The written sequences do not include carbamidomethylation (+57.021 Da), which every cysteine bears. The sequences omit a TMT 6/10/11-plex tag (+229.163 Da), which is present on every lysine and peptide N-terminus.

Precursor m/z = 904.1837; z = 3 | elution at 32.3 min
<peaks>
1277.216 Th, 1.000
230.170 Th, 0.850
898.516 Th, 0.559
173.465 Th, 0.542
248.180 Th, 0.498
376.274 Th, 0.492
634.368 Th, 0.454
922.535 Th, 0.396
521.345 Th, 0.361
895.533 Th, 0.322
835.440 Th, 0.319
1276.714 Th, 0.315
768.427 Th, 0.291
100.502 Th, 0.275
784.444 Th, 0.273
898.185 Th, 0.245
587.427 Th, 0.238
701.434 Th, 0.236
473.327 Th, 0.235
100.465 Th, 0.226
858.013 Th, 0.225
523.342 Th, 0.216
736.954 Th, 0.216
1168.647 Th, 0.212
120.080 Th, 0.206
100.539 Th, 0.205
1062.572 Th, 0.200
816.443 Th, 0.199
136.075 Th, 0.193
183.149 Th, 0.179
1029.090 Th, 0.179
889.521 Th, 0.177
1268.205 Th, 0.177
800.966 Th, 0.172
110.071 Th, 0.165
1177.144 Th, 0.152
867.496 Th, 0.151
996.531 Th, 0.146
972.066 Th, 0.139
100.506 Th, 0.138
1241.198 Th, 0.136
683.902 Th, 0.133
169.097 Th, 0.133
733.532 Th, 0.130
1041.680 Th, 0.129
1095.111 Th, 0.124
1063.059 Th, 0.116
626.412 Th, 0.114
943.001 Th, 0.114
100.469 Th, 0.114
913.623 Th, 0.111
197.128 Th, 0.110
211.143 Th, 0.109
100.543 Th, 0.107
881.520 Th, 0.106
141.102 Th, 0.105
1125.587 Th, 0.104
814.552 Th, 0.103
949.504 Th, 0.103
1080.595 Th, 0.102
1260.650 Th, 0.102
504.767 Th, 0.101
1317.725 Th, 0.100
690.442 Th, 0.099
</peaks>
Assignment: KLNVQPIQAIEEVNMFK plus a sodium ion in place of a proton (+21.982 Da), site not determined, probability 90%
Taxon: Chaetomium thermophilum
Precursor neutral mass: 2709.529 Da
Fragment matches:
<peaks>
1277.216 Th, 1.000 none
230.170 Th, 0.850 tag ion
898.516 Th, 0.559 p-17(3+)
173.465 Th, 0.542 none
248.180 Th, 0.498 none
376.274 Th, 0.492 y1
634.368 Th, 0.454 none
922.535 Th, 0.396 b12(2+)
521.345 Th, 0.361 b5(2+)
895.533 Th, 0.322 none
835.440 Th, 0.319 y12(2+)
1276.714 Th, 0.315 none
768.427 Th, 0.291 y4
100.502 Th, 0.275 none
784.444 Th, 0.273 none
898.185 Th, 0.245 p-18(3+)
587.427 Th, 0.238 b1
701.434 Th, 0.236 none
473.327 Th, 0.235 none
100.465 Th, 0.226 none
858.013 Th, 0.225 b11(2+)
523.342 Th, 0.216 y2
736.954 Th, 0.216 none
1168.647 Th, 0.212 none
120.080 Th, 0.206 immonium F
100.539 Th, 0.205 none
1062.572 Th, 0.200 y16(2+)
816.443 Th, 0.199 none
136.075 Th, 0.193 none
183.149 Th, 0.179 none
1029.090 Th, 0.179 b14(2+)
889.521 Th, 0.177 none
1268.205 Th, 0.177 none
800.966 Th, 0.172 none
110.071 Th, 0.165 none
1177.144 Th, 0.152 none
867.496 Th, 0.151 y5
996.531 Th, 0.146 y6
972.066 Th, 0.139 b13(2+)
100.506 Th, 0.138 none
1241.198 Th, 0.136 none
683.902 Th, 0.133 none
169.097 Th, 0.133 none
733.532 Th, 0.130 none
1041.680 Th, 0.129 b5
1095.111 Th, 0.124 none
1063.059 Th, 0.116 none
626.412 Th, 0.114 b7(2+)
943.001 Th, 0.114 none
100.469 Th, 0.114 none
913.623 Th, 0.111 b4
197.128 Th, 0.110 none
211.143 Th, 0.109 none
100.543 Th, 0.107 none
881.520 Th, 0.106 none
141.102 Th, 0.105 none
1125.587 Th, 0.104 none
814.552 Th, 0.103 b3
949.504 Th, 0.103 none
1080.595 Th, 0.102 none
1260.650 Th, 0.102 y8
504.767 Th, 0.101 none
1317.725 Th, 0.100 none
690.442 Th, 0.099 b8(2+)
</peaks>

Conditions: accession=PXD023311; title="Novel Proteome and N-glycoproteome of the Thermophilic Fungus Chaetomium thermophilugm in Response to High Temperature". The sample derives from Thermochaetoides thermophila. The sample: strain: CGMCC 3.17990; material: mycelium; medium: CCM medium; time: 3 days growth; temperature: 30, 50 and 55 °C mixed in one TMT set; fraction: 17. The protease used was trypsin. Setup: Q Exactive Plus, HCD.